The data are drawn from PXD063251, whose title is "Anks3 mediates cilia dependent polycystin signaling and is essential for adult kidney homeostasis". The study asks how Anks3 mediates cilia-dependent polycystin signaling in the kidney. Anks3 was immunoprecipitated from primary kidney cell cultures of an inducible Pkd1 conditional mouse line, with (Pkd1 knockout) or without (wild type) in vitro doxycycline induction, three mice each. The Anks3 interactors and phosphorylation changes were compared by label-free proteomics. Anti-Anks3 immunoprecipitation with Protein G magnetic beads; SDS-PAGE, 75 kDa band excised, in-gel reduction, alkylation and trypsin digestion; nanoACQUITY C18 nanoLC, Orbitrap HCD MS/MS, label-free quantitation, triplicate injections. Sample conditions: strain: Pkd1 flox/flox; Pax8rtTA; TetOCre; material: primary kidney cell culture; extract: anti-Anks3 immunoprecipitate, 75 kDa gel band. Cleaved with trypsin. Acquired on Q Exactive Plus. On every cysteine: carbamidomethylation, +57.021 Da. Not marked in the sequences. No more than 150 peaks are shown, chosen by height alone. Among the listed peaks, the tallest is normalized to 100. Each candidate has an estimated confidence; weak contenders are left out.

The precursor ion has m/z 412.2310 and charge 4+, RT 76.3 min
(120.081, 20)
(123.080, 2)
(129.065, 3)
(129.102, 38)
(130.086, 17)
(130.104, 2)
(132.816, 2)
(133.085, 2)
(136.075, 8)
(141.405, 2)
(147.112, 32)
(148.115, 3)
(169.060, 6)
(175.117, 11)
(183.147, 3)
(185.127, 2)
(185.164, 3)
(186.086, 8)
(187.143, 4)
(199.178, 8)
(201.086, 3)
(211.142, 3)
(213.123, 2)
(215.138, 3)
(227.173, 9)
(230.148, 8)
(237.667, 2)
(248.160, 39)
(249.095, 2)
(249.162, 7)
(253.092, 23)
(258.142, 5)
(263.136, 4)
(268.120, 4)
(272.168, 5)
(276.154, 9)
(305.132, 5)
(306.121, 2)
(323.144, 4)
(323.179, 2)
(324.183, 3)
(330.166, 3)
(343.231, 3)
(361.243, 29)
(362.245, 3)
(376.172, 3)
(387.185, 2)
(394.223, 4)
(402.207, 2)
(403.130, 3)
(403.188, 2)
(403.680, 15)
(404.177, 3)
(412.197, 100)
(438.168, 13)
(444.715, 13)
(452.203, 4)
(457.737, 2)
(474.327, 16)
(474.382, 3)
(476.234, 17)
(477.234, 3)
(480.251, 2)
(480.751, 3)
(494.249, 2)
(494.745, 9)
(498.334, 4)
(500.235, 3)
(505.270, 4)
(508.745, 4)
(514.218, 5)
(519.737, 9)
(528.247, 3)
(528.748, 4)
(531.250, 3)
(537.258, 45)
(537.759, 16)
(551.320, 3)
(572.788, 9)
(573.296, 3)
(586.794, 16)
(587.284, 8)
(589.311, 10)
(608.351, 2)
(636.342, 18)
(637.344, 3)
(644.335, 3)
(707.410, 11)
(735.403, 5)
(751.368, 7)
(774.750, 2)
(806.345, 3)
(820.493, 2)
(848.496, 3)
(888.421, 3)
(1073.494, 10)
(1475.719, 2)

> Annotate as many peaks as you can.
537.258 [b10++] | 248.160 [y2] | 129.102 [y1-H2O] | 147.112 [y1] | 361.243 [y3] | 253.092 [int. HD] | 636.342 [int. PDRPIG] | 130.086 [y1-NH3] | 586.794 [b11++] | 537.759 [b10++ isotope] | 474.327 [y4] | 403.680 [b7++] | 438.168 [b4] | 1073.494 [b10] | 227.173 [int. LL] | 186.086 [b2] | 199.178 [int. LL-CO] | 230.148 [y2-H2O] | 249.162 [y2 isotope] | 169.060 [b2-NH3] | 305.132 [b3-H2O] | 452.203 [b8++] | 508.745 [b9++] | 323.144 [b3] | 187.143 [int. LT-CO] | 268.120 [b5++] | 528.748 [b10-NH3++] | 806.345 [b7] | 637.344 [int. PDRPIG isotope] | 362.245 [y3 isotope] | 148.115 [y1 isotope] | 211.142 [int. PI] | 528.247 [b10-H2O++] | 183.147 [int. PI-CO] | 343.231 [y3-H2O] | 500.235 [b9-NH3++] | 215.138 [int. LT] | 237.667 [y4++] | 306.121 [b3-NH3] | 130.104 [y1-H2O isotope]

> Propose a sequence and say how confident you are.
GQHDPDRPIGVLLTK, confident